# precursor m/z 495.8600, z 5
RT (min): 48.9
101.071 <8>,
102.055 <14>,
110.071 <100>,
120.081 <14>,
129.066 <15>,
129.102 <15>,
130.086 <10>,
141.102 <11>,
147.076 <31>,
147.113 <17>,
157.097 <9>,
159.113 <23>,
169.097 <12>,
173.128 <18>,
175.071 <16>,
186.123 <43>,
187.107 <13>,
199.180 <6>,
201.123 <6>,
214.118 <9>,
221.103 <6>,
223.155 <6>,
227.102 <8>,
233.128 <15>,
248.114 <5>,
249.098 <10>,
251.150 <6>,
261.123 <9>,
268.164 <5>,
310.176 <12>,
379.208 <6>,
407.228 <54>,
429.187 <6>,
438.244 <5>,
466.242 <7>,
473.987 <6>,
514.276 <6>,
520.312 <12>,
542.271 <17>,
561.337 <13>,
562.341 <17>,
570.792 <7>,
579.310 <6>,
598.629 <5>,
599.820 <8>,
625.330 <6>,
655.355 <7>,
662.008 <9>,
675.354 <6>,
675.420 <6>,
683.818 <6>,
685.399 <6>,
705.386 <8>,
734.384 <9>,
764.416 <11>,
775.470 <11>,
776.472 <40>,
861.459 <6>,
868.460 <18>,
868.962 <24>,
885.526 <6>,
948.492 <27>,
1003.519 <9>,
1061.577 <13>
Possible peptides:
1) VSSSIQHPETPLHISGFHLPYK as its M+1 isotope, probability 80%
2) VSSSIQ(deam)HPETPLHISGFHLPYK, probability 10%
Protein's organism: Homo sapiens
Annotated peaks (first sequence):
101.071 <8> [imm. Q],
102.055 <14> [imm. E],
110.071 <100> [imm. H],
120.081 <14> [imm. F],
129.066 <15> [n/a],
129.102 <15> [y1-H2O],
130.086 <10> [y1-NH3],
141.102 <11> [n/a],
147.076 <31> [y2-NH3++],
147.113 <17> [y1],
157.097 <9> [n/a],
159.113 <23> [a2],
169.097 <12> [b2-H2O],
173.128 <18> [int. SI-CO],
175.071 <16> [int. SS],
186.123 <43> [n/a],
187.107 <13> [b2],
199.180 <6> [n/a],
201.123 <6> [int. SI],
214.118 <9> [n/a],
221.103 <6> [n/a],
223.155 <6> [int. LH-CO],
227.102 <8> [int. PE],
233.128 <15> [int. PY-CO],
248.114 <5> [n/a],
249.098 <10> [n/a],
251.150 <6> [int. LH],
261.123 <9> [int. PY],
268.164 <5> [n/a],
310.176 <12> [y2],
379.208 <6> [int. IQH],
407.228 <54> [y3],
429.187 <6> [int. SGFH],
438.244 <5> [n/a],
466.242 <7> [int. SIQH],
473.987 <6> [n/a],
514.276 <6> [n/a],
520.312 <12> [y4],
542.271 <17> [n/a],
561.337 <13> [n/a],
562.341 <17> [n/a],
570.792 <7> [n/a],
579.310 <6> [y15+++],
598.629 <5> [n/a],
599.820 <8> [y10++],
625.330 <6> [n/a],
655.355 <7> [n/a],
662.008 <9> [n/a],
675.354 <6> [n/a],
675.420 <6> [n/a],
683.818 <6> [n/a],
685.399 <6> [n/a],
705.386 <8> [n/a],
734.384 <9> [y19+++],
764.416 <11> [n/a],
775.470 <11> [n/a],
776.472 <40> [n/a],
861.459 <6> [y7],
868.460 <18> [y15++],
868.962 <24> [y15++ isotope],
885.526 <6> [n/a],
948.492 <27> [y8],
1003.519 <9> [n/a],
1061.577 <13> [y9]

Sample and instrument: Sample from Homo sapiens. Proteins were digested with trypsin. Fragmented using HCD.